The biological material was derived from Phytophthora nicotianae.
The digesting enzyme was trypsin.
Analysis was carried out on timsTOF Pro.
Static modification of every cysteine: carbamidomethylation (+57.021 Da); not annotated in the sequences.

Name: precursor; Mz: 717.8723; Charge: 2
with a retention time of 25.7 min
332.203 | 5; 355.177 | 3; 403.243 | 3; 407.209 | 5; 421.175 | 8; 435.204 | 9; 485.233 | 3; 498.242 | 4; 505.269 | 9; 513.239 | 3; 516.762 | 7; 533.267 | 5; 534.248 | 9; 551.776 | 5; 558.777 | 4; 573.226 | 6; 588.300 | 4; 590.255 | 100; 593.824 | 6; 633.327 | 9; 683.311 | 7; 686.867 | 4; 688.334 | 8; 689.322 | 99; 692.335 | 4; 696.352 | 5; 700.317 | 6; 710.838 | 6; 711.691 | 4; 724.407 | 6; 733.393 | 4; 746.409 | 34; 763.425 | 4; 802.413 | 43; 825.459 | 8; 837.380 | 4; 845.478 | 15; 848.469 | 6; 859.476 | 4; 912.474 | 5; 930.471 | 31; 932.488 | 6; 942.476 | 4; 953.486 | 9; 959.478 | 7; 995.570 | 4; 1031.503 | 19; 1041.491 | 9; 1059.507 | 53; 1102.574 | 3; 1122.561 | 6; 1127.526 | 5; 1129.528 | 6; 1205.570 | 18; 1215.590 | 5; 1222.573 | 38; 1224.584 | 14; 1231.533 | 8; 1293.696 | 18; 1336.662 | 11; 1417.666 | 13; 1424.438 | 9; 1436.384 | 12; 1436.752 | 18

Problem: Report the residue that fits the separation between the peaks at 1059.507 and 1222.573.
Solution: The interval measures 163.066 and matches tyrosine (Y), residue mass 163.063.

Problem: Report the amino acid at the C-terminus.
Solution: Arginine [R].

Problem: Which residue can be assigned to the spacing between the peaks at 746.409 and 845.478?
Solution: The gap comes to 99.069. The residue that fits is valine (V), residue mass 99.068.

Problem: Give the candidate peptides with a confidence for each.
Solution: VLYEQLVGNDER [firm, 99%]

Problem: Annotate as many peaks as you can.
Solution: 590.255 is y5+, 689.322 is y6+ +V, 802.413 is y7+ +L, 930.471 is y8+ +Q, 1059.507 is y9+ +E, 1222.573 is y10+ +Y, 505.269 is b4+, 633.327 is b5+ +Q, 746.409 is b6+ +L, 845.478 is b7+ +V, 573.226 is y5-NH3+, 1041.491 is y9-H2O+, 421.175 is int(YEQ)
Further peaks fit a co-eluting peptide: HVGAAM[Oxidation]SGITADAQTLIDHAR (3+, m/z 717.69): 498.242 is y4+, 724.407 is y6+, 825.459 is y7+, 1127.526 is b12+